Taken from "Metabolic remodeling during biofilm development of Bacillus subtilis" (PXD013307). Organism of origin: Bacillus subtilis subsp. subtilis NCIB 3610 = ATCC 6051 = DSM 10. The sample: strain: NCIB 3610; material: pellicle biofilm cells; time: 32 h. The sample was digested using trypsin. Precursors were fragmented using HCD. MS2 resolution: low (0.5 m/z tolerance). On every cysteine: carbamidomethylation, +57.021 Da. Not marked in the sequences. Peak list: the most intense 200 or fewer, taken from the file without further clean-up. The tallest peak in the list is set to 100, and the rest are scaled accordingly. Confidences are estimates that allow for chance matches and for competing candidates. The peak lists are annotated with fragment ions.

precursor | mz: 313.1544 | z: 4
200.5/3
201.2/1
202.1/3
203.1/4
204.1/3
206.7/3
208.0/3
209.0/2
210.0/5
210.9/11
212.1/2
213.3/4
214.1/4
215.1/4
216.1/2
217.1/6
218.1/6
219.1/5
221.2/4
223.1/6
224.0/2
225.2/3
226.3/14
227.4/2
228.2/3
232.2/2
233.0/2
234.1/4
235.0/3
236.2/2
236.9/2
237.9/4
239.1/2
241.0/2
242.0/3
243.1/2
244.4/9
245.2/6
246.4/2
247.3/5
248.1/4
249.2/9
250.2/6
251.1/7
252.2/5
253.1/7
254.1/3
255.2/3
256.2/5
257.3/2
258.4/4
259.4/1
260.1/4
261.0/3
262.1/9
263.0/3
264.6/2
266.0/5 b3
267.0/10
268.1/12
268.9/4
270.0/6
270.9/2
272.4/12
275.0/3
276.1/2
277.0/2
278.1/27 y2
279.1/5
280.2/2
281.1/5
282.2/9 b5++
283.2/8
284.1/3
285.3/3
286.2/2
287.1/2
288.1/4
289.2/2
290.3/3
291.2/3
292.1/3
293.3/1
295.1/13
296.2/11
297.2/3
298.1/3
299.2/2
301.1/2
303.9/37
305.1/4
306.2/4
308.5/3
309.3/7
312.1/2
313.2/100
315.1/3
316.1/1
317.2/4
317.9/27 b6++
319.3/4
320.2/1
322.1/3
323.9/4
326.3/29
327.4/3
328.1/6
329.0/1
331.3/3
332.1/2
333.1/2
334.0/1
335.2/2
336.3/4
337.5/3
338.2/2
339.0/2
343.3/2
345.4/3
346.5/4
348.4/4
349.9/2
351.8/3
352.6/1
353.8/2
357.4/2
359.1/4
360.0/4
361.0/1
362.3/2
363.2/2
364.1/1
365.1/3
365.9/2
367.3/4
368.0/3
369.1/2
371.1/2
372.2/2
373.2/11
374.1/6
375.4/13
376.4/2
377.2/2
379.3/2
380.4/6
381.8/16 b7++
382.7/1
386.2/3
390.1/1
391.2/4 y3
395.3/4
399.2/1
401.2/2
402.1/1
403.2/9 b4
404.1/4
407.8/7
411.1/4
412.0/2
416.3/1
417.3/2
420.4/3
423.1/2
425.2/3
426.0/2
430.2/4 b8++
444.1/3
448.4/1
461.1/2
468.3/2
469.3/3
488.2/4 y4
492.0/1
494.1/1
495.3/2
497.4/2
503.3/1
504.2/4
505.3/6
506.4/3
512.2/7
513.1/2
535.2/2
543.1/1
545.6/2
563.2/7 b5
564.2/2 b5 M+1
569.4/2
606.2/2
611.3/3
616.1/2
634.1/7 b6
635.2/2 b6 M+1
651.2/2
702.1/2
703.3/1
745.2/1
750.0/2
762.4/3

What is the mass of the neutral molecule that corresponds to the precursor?
With 1.00728 as the proton mass, (m/z − 1.00728) × 4 = 1248.588 Da.

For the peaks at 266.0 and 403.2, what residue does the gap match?
Gap 137.2: histidine (H), residue mass 137.1.

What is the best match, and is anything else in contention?
AGHHCAQPLMK (confidence 99%)

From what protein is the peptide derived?
Cysteine desulfurase SufS (sufS, O32164), residues 357 to 367.

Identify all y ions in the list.
y2, y3 and y4.